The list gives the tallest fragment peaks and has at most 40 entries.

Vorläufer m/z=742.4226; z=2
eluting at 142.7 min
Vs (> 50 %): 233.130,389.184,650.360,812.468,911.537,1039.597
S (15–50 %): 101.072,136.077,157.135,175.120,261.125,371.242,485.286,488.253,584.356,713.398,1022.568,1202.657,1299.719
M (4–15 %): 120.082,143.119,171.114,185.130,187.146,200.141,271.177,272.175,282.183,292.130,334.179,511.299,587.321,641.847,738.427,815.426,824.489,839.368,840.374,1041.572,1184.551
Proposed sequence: ALPYQVVEVNPVR - almost certain
Monoisotopic mass: 1482.8195 Da
Error: +7.5 ppm
Explained intensity: 88%
Bonds covered: 10 of 12
Source protein: Prostaglandin E synthase 2 (PTGES2, Q9H7Z7)
Position in protein: 124-136
Protein's organism: Homo sapiens
Precursor neutral mass: 1482.831 Da
Stretches of unproven order: A1-L2, P11-V12
Assignments: Imm-Q 101.072; Imm-Y 136.077; a2 157.135; y1 175.120; b2 185.130; int PY-CO 233.130; int PY 261.125; b3 282.183; int YQ 292.130; y3 371.242; int PYQ 389.184; y4 485.286; int PYQV 488.253; y9-H2O++ 511.299; y5 584.356; int PYQVV 587.321; y11-NH3++ 641.847; y11++ 650.360; y6 713.398; y7 812.468; y8 911.537; y9-NH3 1022.568; y9 1039.597; y10 1202.657; y11 1299.719

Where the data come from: The sample under study is from Homo sapiens. Recorded for this sample: method: Q Exactive, LC-MS/MS. Fragmentation was done with HCD.